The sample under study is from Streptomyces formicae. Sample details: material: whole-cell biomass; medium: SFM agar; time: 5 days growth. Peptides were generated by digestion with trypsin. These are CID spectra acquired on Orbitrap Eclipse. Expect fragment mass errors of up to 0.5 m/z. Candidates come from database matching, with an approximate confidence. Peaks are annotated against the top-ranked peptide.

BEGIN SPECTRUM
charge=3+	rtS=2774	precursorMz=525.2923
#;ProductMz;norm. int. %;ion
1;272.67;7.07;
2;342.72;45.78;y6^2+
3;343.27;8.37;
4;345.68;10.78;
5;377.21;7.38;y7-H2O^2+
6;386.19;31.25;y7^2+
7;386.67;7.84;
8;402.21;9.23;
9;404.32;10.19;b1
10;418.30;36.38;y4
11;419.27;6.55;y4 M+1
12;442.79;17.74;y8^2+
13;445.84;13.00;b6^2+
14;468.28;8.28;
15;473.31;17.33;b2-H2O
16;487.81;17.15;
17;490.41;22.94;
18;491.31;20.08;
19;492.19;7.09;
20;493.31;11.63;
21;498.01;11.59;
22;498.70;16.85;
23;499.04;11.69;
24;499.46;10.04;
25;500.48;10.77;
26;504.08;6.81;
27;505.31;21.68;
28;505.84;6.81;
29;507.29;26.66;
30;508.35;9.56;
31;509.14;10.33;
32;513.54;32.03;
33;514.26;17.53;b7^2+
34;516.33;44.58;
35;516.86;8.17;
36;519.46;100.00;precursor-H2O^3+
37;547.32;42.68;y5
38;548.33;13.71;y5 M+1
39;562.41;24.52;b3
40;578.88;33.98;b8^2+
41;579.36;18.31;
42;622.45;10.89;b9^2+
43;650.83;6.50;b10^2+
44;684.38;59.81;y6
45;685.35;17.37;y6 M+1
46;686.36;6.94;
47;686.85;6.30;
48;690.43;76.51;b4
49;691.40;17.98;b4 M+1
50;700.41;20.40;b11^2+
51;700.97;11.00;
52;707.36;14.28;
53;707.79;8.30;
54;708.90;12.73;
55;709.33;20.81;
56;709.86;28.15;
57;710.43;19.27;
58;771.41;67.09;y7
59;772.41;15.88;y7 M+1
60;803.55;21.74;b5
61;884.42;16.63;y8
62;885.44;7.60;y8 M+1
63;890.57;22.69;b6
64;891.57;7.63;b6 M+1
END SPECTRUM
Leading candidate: [TMTpro]-VSAQLSHESGVR
Reliability: near certain, 99%
Modified residues: a TMTpro tag on the N-terminus; Formula: C60[13C]7H113N19[15N]2O22; Calculated mass: 1572.8545 Da; Precursor error: +0.4 ppm; Explained intensity: 61%; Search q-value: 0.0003; Protein match: HTH tetR-type domain-containing protein (KY5_1542, A0A291Q466); Residues: 111-122; Species: Streptomyces formicae; Neutral mass: 1572.855 Da